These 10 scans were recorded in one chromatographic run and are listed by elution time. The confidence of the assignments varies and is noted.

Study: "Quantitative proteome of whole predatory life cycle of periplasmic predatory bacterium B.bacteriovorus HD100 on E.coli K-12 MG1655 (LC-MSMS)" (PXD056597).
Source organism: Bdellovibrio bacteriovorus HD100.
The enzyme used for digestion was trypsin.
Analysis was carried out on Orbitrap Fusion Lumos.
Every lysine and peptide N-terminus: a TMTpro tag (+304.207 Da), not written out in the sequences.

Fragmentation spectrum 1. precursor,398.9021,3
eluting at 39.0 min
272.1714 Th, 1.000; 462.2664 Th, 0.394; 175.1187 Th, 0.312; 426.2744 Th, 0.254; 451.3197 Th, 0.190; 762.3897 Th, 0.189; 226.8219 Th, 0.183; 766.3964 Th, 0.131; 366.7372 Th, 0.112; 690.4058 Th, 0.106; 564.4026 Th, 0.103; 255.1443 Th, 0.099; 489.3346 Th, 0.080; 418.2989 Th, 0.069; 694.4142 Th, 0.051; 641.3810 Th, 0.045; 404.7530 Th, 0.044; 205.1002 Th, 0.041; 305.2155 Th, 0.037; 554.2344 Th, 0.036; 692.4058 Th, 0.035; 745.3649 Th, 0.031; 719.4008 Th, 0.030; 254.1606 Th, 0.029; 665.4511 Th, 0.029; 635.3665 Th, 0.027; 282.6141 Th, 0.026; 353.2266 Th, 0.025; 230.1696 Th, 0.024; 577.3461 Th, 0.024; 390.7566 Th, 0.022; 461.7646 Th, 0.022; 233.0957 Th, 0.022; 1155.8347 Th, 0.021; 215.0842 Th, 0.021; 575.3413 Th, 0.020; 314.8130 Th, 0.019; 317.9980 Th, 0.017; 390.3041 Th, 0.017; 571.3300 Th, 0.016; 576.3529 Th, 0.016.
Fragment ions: 175.1187 y1 +R | 272.1714 y2 +P | 418.2989 b1 +L | 489.3346 b2 +A | 404.7530 b4^2 +YR | 462.2664 b5^2 +D | 254.1606 y2-H2O | 255.1443 y2-NH3 | 390.3041 a1 | 305.2155 cleaved tag
Call: LAYRDPR, probable
Monoisotopic mass: 1193.6841 Da; Share of listed intensity explained: 52%; From protein: Formamidopyrimidine-DNA glycosylase (mutM, Q6ML45); Location: 104-110; Protein's organism: Bdellovibrio bacteriovorus

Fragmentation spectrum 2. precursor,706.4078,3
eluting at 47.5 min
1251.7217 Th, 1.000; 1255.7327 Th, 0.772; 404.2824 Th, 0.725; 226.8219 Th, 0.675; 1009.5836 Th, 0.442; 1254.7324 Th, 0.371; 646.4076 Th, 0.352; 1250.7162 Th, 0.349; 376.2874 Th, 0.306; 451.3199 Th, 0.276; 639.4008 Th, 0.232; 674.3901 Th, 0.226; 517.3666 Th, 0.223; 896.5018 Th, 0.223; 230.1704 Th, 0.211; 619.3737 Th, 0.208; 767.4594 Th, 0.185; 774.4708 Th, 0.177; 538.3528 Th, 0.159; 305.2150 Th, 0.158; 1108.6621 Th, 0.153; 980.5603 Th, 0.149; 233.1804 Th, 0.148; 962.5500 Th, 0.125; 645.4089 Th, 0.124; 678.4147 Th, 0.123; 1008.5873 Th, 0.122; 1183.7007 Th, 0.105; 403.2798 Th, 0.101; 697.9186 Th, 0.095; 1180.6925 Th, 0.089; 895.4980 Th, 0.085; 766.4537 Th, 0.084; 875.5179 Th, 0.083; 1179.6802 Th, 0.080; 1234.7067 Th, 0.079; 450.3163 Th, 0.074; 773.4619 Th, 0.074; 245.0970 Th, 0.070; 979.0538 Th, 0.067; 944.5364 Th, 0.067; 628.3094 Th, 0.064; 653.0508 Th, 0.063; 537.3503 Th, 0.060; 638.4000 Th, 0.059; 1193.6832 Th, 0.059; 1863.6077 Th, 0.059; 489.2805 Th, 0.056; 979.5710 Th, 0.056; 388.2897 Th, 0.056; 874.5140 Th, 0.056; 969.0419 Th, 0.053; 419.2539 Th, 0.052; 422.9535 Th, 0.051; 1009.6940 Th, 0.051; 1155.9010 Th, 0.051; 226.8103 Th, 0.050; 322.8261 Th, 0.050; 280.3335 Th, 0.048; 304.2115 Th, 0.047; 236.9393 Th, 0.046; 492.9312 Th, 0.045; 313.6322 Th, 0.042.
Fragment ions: 451.3199 y1 +K | 538.3528 y2 +S | 639.4008 y3 +T | 767.4594 y4 +Q | 896.5018 y5 +E | 1108.6621 y7 +VI | 305.2150 cleaved tag
Call: M(ox)ALIPYVIEQTSK, likely

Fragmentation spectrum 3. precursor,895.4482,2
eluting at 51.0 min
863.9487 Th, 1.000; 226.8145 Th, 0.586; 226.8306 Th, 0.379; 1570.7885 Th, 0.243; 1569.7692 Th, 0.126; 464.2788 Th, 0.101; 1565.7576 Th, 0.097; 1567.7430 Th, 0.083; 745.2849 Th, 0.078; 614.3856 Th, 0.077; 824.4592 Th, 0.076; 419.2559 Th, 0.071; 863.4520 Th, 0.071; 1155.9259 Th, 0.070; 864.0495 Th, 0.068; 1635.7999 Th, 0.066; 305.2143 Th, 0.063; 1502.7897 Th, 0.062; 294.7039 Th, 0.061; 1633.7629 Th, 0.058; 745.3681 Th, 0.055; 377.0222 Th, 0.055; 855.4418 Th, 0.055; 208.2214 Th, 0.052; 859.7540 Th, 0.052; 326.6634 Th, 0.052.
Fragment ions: none made
Call: no confident match

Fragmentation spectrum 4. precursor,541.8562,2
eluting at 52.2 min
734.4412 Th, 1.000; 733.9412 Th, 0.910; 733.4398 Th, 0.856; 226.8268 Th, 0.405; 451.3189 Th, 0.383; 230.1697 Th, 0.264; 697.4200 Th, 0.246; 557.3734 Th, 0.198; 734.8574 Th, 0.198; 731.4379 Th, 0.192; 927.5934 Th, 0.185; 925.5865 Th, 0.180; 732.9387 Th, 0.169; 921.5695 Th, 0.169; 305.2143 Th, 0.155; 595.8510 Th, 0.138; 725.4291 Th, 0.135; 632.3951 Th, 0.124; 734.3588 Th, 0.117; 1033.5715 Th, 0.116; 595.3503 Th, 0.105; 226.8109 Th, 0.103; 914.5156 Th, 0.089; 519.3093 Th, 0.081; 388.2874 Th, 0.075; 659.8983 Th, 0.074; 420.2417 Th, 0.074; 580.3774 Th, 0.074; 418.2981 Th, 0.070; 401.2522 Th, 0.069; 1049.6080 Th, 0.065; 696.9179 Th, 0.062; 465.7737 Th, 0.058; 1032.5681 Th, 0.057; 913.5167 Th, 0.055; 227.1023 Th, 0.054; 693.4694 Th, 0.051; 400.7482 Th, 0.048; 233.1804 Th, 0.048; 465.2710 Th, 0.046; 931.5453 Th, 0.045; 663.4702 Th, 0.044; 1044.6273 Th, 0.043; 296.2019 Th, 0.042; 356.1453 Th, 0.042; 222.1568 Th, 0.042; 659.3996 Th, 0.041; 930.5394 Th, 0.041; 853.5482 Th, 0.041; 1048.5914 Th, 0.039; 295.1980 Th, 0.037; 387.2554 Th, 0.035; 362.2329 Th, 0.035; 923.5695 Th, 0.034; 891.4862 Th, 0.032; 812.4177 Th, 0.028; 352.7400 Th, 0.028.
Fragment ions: none made
Call: no confident match

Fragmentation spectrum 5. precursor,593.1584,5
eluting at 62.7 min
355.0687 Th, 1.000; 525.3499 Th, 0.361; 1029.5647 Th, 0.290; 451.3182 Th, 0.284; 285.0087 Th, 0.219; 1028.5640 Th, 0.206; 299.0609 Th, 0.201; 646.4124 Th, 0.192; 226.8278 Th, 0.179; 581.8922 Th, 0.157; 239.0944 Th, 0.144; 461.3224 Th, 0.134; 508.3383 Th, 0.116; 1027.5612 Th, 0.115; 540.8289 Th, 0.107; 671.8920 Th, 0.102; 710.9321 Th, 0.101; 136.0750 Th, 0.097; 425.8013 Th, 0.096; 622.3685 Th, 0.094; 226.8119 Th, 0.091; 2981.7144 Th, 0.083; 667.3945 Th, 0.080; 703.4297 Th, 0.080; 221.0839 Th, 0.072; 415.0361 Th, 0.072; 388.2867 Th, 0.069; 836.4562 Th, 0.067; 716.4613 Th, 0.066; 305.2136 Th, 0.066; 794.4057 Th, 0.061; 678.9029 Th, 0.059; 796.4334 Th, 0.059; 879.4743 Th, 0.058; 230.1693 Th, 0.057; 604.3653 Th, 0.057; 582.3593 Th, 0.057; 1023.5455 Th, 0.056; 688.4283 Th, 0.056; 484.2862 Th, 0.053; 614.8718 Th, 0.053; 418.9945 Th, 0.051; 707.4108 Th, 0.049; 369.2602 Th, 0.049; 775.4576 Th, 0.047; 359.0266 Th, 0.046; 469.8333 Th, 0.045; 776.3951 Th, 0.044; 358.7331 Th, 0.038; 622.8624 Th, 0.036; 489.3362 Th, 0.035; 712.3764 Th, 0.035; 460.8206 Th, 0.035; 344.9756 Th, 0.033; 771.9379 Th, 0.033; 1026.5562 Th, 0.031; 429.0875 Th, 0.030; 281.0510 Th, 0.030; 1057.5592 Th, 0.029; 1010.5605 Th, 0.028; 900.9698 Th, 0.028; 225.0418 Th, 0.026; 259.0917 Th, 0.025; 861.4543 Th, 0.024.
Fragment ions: none made
Call: unknown

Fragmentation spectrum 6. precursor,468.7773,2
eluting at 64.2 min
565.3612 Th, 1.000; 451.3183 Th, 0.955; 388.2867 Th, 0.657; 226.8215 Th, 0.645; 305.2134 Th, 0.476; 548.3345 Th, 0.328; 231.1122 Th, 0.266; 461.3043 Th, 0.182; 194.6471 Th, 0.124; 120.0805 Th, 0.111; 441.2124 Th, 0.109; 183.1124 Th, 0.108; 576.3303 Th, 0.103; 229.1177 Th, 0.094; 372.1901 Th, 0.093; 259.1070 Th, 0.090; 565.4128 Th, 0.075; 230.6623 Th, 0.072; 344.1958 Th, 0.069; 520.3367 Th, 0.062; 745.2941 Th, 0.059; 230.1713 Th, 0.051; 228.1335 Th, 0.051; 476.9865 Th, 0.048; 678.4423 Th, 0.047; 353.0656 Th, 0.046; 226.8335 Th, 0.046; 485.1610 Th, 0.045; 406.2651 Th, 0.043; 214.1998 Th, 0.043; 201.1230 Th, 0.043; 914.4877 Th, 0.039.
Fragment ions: none made
Call: not identified

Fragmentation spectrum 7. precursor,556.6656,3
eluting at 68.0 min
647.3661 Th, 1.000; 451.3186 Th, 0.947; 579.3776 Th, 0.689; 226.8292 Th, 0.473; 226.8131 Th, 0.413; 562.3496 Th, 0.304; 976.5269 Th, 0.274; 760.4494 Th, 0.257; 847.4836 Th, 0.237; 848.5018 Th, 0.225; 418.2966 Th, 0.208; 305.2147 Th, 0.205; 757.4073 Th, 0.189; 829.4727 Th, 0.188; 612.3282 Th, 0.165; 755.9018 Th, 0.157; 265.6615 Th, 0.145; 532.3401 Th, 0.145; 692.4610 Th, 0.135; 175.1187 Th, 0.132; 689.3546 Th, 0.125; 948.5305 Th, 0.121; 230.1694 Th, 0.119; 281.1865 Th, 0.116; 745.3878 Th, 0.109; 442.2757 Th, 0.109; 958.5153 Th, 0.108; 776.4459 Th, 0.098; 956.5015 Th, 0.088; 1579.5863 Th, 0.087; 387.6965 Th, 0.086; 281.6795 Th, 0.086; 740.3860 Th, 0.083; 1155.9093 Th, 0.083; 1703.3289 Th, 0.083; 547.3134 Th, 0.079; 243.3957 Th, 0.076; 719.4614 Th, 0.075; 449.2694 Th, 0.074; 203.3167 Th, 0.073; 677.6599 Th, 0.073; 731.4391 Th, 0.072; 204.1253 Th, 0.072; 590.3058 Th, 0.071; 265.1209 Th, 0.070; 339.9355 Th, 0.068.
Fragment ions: 451.3186 y1 +K | 579.3776 y2 +Q | 692.4610 y3 +I | 418.2966 b1 +L | 532.3401 b2 +N | 647.3661 b3 +D | 760.4494 b4 +L | 847.4836 b5 +S | 976.5269 b6 +E | 562.3496 y2-NH3 | 281.6795 y2-NH3^2 | 829.4727 b5-H2O | 958.5153 b6-H2O | 948.5305 a6 | 305.2147 cleaved tag
Call: LNDLSEIQK, confident
Monoisotopic mass: 1666.9751 Da; Share of listed intensity explained: 56%; From protein: Pullulanase (amyX, Q6MNL9); Location: 788-796; Protein's organism: Bdellovibrio bacteriovorus

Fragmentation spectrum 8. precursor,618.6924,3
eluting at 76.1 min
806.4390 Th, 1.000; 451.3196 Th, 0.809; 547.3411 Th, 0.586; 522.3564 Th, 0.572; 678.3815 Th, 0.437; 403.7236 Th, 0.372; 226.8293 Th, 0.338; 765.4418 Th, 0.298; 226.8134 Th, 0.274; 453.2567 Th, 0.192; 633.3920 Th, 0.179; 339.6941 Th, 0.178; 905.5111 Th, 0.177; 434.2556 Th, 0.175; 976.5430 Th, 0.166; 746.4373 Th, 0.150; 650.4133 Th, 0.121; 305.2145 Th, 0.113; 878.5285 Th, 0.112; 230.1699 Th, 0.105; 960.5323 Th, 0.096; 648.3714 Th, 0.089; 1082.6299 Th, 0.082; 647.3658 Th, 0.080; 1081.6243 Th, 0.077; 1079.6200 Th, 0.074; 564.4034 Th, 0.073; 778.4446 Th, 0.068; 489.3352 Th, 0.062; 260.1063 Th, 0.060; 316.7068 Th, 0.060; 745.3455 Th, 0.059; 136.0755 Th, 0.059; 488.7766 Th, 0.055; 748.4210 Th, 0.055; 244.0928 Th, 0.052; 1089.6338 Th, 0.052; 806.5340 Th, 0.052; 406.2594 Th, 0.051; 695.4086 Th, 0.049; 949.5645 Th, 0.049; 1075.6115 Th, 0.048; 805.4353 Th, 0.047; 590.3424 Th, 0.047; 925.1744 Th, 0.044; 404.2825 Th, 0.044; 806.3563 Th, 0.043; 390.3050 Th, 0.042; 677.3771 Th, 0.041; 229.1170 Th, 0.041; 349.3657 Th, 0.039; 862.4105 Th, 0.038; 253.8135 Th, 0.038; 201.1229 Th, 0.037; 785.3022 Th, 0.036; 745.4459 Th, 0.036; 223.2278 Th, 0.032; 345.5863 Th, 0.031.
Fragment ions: none made
Call: not identified

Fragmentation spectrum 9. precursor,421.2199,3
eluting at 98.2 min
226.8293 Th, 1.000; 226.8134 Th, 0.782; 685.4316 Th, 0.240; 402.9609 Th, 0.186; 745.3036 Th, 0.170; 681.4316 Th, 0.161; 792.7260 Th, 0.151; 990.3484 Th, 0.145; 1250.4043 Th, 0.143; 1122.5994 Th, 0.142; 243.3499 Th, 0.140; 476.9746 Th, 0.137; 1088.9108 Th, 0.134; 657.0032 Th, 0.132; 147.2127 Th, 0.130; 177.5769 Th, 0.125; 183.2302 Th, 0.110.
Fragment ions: none made
Call: unidentified

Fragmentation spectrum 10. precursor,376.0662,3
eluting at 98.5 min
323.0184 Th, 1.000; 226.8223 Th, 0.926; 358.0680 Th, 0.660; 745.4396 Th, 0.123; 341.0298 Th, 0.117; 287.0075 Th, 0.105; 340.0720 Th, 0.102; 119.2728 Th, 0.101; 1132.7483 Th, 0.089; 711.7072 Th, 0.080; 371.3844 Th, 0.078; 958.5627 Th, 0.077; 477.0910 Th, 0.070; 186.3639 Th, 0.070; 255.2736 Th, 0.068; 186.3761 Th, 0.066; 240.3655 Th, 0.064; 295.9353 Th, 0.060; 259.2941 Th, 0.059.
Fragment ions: none made
Call: no confident match